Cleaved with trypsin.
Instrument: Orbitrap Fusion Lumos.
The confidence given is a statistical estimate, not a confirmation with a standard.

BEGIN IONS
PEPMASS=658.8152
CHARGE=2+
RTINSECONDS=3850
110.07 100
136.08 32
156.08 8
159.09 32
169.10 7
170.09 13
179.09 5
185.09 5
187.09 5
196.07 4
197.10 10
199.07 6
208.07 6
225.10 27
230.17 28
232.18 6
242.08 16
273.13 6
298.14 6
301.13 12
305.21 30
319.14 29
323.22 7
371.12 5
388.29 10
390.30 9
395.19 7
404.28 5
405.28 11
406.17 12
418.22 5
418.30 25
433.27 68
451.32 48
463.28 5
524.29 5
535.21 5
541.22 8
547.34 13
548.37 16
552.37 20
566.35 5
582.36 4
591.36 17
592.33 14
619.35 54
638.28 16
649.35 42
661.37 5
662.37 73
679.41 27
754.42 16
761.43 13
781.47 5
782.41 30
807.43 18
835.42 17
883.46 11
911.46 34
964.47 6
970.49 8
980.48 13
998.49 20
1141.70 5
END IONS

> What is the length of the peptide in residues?
A total of 7 residues.

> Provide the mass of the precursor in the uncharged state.
1315.616 Da. Working: subtract the proton mass 1.00728 from the m/z, then multiply by 2.

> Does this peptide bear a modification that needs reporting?
Yes, the peptide bears a TMTpro tag on the N-terminus.

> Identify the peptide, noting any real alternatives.
#1 (+304.21)-QWYESHY, 95%

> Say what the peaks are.
immonium H = 110.07; immonium Y = 136.08; immonium W = 159.09; int(SH-CO) = 197.10; int(SH) = 225.10; y2-H2O = 301.13; whole tag = 305.21; y2 = 319.14; a1 = 405.28; y3 = 406.17; b1 = 433.27; y4 = 535.21; a2 = 591.36; b2 = 619.35; a3 = 754.42; b3 = 782.41; a4 = 883.46; b4 = 911.46; a5 = 970.49; b5-H2O = 980.48; b5 = 998.49

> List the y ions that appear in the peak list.
y2, y3 and y4.

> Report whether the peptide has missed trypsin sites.
It has none.

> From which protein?
Small ribosomal subunit protein eS8 (Rps8, P62242), residues 111 to 117.

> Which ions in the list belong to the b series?
b1, b2, b3, b4 and b5.